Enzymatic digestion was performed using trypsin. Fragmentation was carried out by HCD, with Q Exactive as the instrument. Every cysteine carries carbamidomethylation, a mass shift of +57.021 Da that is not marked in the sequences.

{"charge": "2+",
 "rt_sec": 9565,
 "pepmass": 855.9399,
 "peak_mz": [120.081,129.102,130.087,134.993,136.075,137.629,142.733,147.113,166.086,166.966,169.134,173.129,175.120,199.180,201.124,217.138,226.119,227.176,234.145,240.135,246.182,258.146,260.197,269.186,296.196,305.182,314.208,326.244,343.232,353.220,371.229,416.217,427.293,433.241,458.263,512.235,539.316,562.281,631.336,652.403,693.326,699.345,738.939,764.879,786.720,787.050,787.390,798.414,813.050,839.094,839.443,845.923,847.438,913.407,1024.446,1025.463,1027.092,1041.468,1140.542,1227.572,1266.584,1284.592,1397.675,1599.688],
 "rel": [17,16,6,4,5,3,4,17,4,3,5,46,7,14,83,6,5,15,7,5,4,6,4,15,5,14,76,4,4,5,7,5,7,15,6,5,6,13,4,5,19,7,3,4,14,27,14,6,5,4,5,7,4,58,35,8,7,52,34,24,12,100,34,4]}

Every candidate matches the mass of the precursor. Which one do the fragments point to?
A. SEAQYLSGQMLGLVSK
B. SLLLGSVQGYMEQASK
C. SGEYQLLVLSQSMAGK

B fits best. How many b and y ions does each candidate match? 2 for A, 16 for B and 1 for C.

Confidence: secure
Assignments: y1-H2O at 129.102, y1-NH3 at 130.087, imm Y at 136.075, y1 at 147.113, a2 at 173.129, internal-LL-CO at 199.180, b2 at 201.124, internal-LL at 227.176, y2 at 234.145, internal-LGS-H2O at 240.135, internal-LGS at 258.146, b3-H2O at 296.196, y3 at 305.182, b3 at 314.208, internal-LLGS at 371.229, y4-NH3 at 416.217, b4 at 427.293, y4 at 433.241, y9-H2O^2 at 512.235, y5 at 562.281, b7-H2O at 652.403, y6 at 693.326, y13^2 at 699.345, y8 at 913.407, y9-NH3 at 1024.446, y9 at 1041.468, y10 at 1140.542, y11 at 1227.572, y12-H2O at 1266.584, y12 at 1284.592, y13 at 1397.675